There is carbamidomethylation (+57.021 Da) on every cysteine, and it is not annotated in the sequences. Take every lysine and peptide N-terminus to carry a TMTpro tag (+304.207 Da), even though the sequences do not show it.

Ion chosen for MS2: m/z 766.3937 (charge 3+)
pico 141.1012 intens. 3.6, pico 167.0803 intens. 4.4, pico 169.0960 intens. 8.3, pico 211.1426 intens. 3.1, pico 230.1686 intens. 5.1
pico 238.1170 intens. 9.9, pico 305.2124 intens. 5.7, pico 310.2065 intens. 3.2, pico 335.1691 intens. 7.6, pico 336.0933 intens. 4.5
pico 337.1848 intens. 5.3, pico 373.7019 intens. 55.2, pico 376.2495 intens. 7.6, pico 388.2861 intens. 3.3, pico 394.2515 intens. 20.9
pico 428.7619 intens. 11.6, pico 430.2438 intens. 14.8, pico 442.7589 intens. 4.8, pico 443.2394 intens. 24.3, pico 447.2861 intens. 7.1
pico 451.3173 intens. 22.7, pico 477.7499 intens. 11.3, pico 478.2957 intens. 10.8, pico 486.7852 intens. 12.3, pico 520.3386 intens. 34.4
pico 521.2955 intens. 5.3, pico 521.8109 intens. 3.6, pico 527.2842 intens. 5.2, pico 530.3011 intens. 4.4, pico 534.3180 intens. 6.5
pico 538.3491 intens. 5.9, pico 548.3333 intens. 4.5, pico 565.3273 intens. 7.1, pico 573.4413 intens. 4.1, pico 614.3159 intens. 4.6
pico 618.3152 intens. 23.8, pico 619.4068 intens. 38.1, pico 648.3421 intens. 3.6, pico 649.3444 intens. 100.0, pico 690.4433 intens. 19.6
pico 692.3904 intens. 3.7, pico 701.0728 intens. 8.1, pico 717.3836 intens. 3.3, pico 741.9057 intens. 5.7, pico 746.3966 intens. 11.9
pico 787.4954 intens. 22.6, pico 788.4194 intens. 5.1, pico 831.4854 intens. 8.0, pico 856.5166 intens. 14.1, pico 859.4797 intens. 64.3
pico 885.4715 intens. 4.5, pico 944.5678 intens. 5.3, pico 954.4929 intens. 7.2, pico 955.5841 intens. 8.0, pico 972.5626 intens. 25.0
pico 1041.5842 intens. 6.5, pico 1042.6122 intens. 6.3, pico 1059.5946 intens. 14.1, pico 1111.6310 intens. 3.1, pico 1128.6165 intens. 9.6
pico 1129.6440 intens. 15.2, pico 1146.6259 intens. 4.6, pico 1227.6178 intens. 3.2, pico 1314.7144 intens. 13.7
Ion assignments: 141.1012: int(PA-28), 169.0960: int(PA), 211.1426: int(PL), 305.2124: tag ion, 310.2065: y3-98^2, 336.0933: int(S[Phospho]PA), 376.2495: b1, 394.2515: y5-98^2, 443.2394: y5^2, 447.2861: b2, 451.3173: y1, 477.7499: y6-98^2, 520.3386: y2-98, 527.2842: y7-98^2, 534.3180: b3, 614.3159: y9-98^2, 618.3152: y2, 619.4068: y3-98, 649.3444: b4, 690.4433: y4-98, 717.3836: y3, 746.3966: b5, 787.4954: y5-98, 788.4194: y4, 831.4854: a6, 859.4797: b6, 885.4715: y5, 944.5678: a7, 954.4929: y6-98, 972.5626: b7, 1041.5842: b8-18, 1059.5946: b8, 1128.6165: b9-18, 1146.6259: b9, 1227.6178: y9-98, 1314.7144: b11-98
Plausible peptides: {"AASDPLLSSVS[Phospho]PAVS[Phospho]K": "99%"}
Formula: C82[13C]14H165N19[15N]4O36P2 | Matched intensity: 69% | Bond coverage: 14 of 15 | Precursor neutral mass: 2296.159 Da

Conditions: Peptides were produced with trypsin as the protease. These are HCD spectra.